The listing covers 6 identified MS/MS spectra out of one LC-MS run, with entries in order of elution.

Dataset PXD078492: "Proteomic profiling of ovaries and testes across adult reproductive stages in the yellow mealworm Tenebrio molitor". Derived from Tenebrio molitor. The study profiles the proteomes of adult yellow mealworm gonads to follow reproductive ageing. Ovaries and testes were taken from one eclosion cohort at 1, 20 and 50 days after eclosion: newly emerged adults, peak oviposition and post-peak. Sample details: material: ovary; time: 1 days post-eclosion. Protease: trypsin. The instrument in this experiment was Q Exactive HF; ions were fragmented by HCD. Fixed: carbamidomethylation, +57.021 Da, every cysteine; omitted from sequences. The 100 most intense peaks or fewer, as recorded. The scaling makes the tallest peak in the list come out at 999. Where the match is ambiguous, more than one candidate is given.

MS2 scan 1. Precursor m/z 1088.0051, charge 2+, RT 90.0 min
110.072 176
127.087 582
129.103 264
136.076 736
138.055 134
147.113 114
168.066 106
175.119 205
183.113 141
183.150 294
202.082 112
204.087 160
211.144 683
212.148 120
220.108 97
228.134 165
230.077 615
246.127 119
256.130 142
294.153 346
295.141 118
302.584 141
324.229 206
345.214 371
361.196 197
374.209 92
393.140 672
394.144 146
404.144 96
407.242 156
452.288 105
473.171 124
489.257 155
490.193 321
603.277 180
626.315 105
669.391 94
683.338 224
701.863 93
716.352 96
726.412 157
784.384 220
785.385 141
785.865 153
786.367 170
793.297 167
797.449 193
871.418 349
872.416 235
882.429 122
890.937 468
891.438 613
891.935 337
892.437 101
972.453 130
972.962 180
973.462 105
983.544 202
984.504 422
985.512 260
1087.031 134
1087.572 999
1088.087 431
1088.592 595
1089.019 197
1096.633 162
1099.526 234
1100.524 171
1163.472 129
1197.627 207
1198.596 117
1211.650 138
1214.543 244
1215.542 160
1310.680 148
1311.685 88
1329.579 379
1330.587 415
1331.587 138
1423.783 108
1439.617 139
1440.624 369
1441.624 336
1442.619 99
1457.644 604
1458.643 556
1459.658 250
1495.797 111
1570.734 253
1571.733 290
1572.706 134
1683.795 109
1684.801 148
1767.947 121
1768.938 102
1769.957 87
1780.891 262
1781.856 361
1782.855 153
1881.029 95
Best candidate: NDYPLIQDDDLSTGHQWR isolated at M+2 - 99%
Fragment ions: y1 at 175.119; y2 at 361.196; y3 at 489.257; y4 at 626.315; y5 at 683.338; y6 at 784.384; y7 at 871.418; y8 at 984.504; y9 at 1099.526; y10 at 1214.543; y11 at 1329.579; y12 at 1457.644; y13 at 1570.734; y13++ at 785.865; y14 at 1683.795; y15++ at 890.937; y16++ at 972.453; b2 at 230.077; b3 at 393.140; b4 at 490.193; b5 at 603.277; b6 at 716.352; y12-H2O at 1439.617; y12-NH3 at 1440.624; y15-NH3++ at 882.429; b4-NH3 at 473.171; a2 at 202.082; int(PL-CO) at 183.150; int(PL) at 211.144; int(PLI) at 324.229; int(YPL) at 374.209; int(PLIQ) at 452.288; imm(H) at 110.072; imm(Y) at 136.076; int(PL) isotope at 212.148; b3 isotope at 394.144; y6 isotope at 785.385; y13++ isotope at 786.367; y7 isotope at 872.416; y15++ isotope at 891.438; y15++ 2nd isotope at 891.935; y15++ 3rd isotope at 892.437; y16++ isotope at 972.962; y16++ 2nd isotope at 973.462; y8 isotope at 985.512; y9 isotope at 1100.524; y10 isotope at 1215.542; y11 isotope at 1330.587; y11 2nd isotope at 1331.587; y12-NH3 isotope at 1441.624; y12-NH3 2nd isotope at 1442.619; y12 isotope at 1458.643; y12 2nd isotope at 1459.658; y13 isotope at 1571.733; y14 isotope at 1684.801

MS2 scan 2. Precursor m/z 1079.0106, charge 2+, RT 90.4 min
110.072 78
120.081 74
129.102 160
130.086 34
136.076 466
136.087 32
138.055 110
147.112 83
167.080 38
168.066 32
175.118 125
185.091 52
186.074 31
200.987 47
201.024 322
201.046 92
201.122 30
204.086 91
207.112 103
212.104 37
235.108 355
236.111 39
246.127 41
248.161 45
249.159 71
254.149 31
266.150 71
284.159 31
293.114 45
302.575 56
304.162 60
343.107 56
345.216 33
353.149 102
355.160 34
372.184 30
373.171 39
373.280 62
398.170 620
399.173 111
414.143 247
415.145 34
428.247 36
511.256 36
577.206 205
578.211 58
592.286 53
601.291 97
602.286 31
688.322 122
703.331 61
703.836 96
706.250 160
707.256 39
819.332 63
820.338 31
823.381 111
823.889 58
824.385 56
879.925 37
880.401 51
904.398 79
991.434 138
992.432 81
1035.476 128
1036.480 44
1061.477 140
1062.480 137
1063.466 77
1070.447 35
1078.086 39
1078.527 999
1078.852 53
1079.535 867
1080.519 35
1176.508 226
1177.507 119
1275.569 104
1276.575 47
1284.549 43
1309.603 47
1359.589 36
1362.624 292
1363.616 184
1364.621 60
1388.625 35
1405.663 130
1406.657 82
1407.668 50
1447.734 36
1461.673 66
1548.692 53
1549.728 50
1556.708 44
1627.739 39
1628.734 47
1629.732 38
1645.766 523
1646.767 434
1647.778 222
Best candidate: AYYLPSVSVNASSESPAEER isolated at M+1 - 99%
Fragment ions: y1 at 175.118; y2 at 304.162; y5 at 601.291; y6 at 688.322; y8 at 904.398; y9 at 991.434; y11 at 1176.508; y12 at 1275.569; y13 at 1362.624; y14 at 1461.673; y15 at 1548.692; y16 at 1645.766; y16++ at 823.381; y17++ at 879.925; b2 at 235.108; b3 at 398.170; b4 at 511.256; y16-H2O at 1627.739; y16-NH3 at 1628.734; a2 at 207.112; int(PS-H2O) at 167.080; int(PS) at 185.091; int(PSV-H2O) at 266.150; int(PSV) at 284.159; int(SVNA) at 372.184; imm(Y) at 136.076; b2 isotope at 236.111; b3 isotope at 399.173; y16++ isotope at 823.889; y16++ 2nd isotope at 824.385; y9 isotope at 992.432; y11 isotope at 1177.507; y12 isotope at 1276.575; y13 isotope at 1363.616; y13 2nd isotope at 1364.621; y16-NH3 isotope at 1629.732; y16 isotope at 1646.767; y16 2nd isotope at 1647.778

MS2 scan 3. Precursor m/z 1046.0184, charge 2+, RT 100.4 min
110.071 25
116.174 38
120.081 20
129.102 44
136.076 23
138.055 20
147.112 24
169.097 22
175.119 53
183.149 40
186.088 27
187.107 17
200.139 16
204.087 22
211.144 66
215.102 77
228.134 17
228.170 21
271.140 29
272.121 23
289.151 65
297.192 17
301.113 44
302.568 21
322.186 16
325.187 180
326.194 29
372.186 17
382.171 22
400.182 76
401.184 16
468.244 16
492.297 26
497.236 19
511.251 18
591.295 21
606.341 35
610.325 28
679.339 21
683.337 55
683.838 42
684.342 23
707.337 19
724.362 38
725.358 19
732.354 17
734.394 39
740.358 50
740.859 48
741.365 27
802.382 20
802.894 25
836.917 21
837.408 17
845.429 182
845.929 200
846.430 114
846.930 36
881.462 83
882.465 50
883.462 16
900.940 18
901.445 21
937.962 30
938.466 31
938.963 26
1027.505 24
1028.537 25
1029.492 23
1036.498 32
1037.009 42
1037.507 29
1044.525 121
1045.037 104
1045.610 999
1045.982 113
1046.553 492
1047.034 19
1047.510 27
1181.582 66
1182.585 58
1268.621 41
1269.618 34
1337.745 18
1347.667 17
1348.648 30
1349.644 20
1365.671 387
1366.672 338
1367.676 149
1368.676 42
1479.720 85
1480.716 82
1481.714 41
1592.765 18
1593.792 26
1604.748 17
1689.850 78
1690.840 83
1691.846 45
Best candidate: VDGQPLNPSHYFQNGLFR isolated at M+2 - 99%
Fragment ions: y1 at 175.119; y2 at 322.186; y4 at 492.297; y5 at 606.341; y6 at 734.394; y7 at 881.462; y9 at 1181.582; y9++ at 591.295; y10 at 1268.621; y11 at 1365.671; y11++ at 683.337; y12 at 1479.720; y12++ at 740.358; y14 at 1689.850; y14++ at 845.429; y16++ at 937.962; b2 at 215.102; b3 at 272.121; b4 at 400.182; b5 at 497.236; b6 at 610.325; b7 at 724.362; y11-H2O at 1347.667; y11-NH3 at 1348.648; y14-NH3++ at 836.917; y15-NH3++ at 900.940; b4-H2O at 382.171; b7-NH3 at 707.337; b10-H2O at 1027.505; a2 at 187.107; a4 at 372.186; precursor-NH3++ at 1036.498; int(PL-CO) at 183.149; int(GQ) at 186.088; int(LN-CO) at 200.139; int(PL) at 211.144; int(LN) at 228.134; int(DGQ) at 301.113; int(PLN) at 325.187; imm(H) at 110.071; imm(F) at 120.081; imm(Y) at 136.076; b4 isotope at 401.184; y11++ isotope at 683.838; y11++ 2nd isotope at 684.342; y12++ isotope at 740.859; y12++ 2nd isotope at 741.365; y14++ isotope at 845.929; y14++ 2nd isotope at 846.430; y14++ 3rd isotope at 846.930; y7 isotope at 882.465; y7 2nd isotope at 883.462; y15-NH3++ isotope at 901.445; y16++ isotope at 938.466; y16++ 2nd isotope at 938.963; y9 isotope at 1182.585; y10 isotope at 1269.618; y11-NH3 isotope at 1349.644; y11 isotope at 1366.672; y11 2nd isotope at 1367.676; y11 3rd isotope at 1368.676; y12 isotope at 1480.716; y12 2nd isotope at 1481.714; y14 isotope at 1690.840; y14 2nd isotope at 1691.846

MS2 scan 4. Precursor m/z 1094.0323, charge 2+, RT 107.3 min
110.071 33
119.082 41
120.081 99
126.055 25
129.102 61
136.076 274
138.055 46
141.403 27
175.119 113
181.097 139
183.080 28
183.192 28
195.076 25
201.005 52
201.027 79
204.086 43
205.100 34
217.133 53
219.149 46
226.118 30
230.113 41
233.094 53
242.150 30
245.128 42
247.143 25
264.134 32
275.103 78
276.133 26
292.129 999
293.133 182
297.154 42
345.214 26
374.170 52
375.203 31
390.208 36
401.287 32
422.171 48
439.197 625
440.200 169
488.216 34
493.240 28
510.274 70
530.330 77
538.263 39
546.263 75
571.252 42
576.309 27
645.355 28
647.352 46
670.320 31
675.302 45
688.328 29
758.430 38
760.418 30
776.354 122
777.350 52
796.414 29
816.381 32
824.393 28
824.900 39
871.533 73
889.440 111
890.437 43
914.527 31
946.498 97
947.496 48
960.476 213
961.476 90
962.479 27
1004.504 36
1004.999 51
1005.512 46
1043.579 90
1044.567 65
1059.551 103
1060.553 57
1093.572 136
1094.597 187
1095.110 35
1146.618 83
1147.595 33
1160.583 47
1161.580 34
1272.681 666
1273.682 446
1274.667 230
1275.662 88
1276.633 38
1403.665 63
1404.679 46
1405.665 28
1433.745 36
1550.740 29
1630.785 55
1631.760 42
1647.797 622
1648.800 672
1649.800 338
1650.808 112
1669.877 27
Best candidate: YQFVPFENTVALTENQER isolated at M+2 - 99%
Fragment ions: y1 at 175.119; y4 at 546.263; y5 at 675.302; y6 at 776.354; y7 at 889.440; y8 at 960.476; y9 at 1059.551; y10 at 1160.583; y12 at 1403.665; y13 at 1550.740; y14 at 1647.797; y14++ at 824.393; b2 at 292.129; b3 at 439.197; b4 at 538.263; y14-NH3 at 1630.785; b2-NH3 at 275.103; b3-NH3 at 422.171; a2 at 264.134; a4 at 510.274; int(PF-CO) at 217.133; int(FV-CO) at 219.149; int(PF) at 245.128; int(FV) at 247.143; int(QF) at 276.133; int(PFE) at 374.170; int(QFV) at 375.203; int(PFEN) at 488.216; int(PFENTV) at 688.328; imm(F) at 120.081; imm(Y) at 136.076; b2 isotope at 293.133; b3 isotope at 440.200; y6 isotope at 777.350; y14++ isotope at 824.900; y7 isotope at 890.437; y8 isotope at 961.476; y8 2nd isotope at 962.479; y9 isotope at 1060.553; y10 isotope at 1161.580; y12 isotope at 1404.679; y14 isotope at 1648.800; y14 2nd isotope at 1649.800; y14 3rd isotope at 1650.808

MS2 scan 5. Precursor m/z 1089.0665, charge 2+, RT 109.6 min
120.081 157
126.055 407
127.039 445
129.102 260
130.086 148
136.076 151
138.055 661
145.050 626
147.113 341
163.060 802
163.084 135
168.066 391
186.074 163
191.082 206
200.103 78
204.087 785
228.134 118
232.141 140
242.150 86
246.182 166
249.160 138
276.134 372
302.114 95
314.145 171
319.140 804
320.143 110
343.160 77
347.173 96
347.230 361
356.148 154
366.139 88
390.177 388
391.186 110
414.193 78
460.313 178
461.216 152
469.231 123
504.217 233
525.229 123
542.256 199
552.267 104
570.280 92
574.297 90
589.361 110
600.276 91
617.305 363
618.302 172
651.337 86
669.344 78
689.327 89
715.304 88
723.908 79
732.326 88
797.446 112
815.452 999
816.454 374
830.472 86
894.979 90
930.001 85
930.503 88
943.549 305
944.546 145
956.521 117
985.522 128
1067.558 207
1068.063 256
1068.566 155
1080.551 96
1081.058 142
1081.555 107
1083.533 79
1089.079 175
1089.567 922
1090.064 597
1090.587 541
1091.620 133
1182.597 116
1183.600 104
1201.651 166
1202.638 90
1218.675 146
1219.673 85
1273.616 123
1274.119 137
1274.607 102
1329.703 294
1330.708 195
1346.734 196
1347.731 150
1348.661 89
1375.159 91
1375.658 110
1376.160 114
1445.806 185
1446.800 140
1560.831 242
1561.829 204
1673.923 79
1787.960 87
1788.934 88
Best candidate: (+43.01)-FQANLDVQQFKPEEITVK - 85%
Fragment ions: y1 at 147.113; y2 at 246.182; y3 at 347.230; y4 at 460.313; y5 at 589.361; y7 at 815.452; y8 at 943.549; y10 at 1218.675; y11 at 1346.734; y12 at 1445.806; y13 at 1560.831; y14 at 1673.923; y15 at 1787.960; y16++ at 930.001; b1 at 191.082; b2 at 319.140; b3 at 390.177; b4 at 504.217; b5 at 617.305; b6 at 732.326; y1-H2O at 129.102; y1-NH3 at 130.086; y7-H2O at 797.446; y10-NH3 at 1201.651; y11-NH3 at 1329.703; y17-NH3++ at 985.522; b2-NH3 at 302.114; b5-NH3 at 600.276; b6-NH3 at 715.304; a1 at 163.084; precursor-NH3++ at 1080.551; int(QA) at 200.103; int(NL) at 228.134; int(QF) at 276.134; int(QAN) at 314.145; int(NLD) at 343.160; int(PEE) at 356.148; int(PEEI) at 469.231; int(PEEIT) at 570.280; int(PEEITV) at 669.344; imm(F) at 120.081; b2 isotope at 320.143; b5 isotope at 618.302; y7 isotope at 816.454; y16++ isotope at 930.503; y8 isotope at 944.546; precursor-NH3++ isotope at 1081.058; precursor-NH3++ 2nd isotope at 1081.555; y10 isotope at 1219.673; y11-NH3 isotope at 1330.708; y11 isotope at 1347.731; y12 isotope at 1446.800; y13 isotope at 1561.829

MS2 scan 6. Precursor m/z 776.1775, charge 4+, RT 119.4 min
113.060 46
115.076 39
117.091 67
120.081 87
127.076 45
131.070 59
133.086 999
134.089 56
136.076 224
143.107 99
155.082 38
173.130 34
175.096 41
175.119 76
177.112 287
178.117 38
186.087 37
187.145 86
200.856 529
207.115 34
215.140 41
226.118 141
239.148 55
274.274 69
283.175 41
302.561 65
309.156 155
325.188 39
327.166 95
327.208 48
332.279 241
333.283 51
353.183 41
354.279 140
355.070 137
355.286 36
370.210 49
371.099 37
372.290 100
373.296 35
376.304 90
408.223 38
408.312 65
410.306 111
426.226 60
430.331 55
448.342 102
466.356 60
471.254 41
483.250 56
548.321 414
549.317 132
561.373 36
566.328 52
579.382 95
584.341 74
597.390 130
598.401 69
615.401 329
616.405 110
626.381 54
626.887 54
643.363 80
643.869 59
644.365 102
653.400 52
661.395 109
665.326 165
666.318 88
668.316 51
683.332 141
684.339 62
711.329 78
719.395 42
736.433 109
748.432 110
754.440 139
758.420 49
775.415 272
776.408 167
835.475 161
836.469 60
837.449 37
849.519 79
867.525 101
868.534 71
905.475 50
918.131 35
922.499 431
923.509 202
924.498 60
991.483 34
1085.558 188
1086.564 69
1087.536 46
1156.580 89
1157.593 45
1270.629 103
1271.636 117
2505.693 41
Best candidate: TIQQLLGIPQTVGPVNGINAYSSSLPLYR isolated at M+2 - 90%; else TIQQLLGIPQTVGPVN(+0.98)GINAYSSSLPLYR isolated at M+1 - 5%
Either deamidation, or the instrument picked a heavier isotope.
Fragment ions, taking the likeliest candidate: y1 at 175.119; y4 at 548.321; y5 at 661.395; y6 at 748.432; y7 at 835.475; y8 at 922.499; y9 at 1085.558; y10 at 1156.580; y11 at 1270.629; b2 at 215.140; b4 at 471.254; b5 at 584.341; b7 at 754.440; b8 at 867.525; y5-NH3 at 644.365; y8-NH3 at 905.475; b3-H2O at 325.188; b5-H2O at 566.328; b7-H2O at 736.433; b8-H2O at 849.519; a2 at 187.145; int(PQT-H2O) at 309.156; int(PQT) at 327.166; imm(Y) at 136.076; b8 isotope at 868.534; y8 isotope at 923.509; y9 isotope at 1086.564; y10 isotope at 1157.593; y11 isotope at 1271.636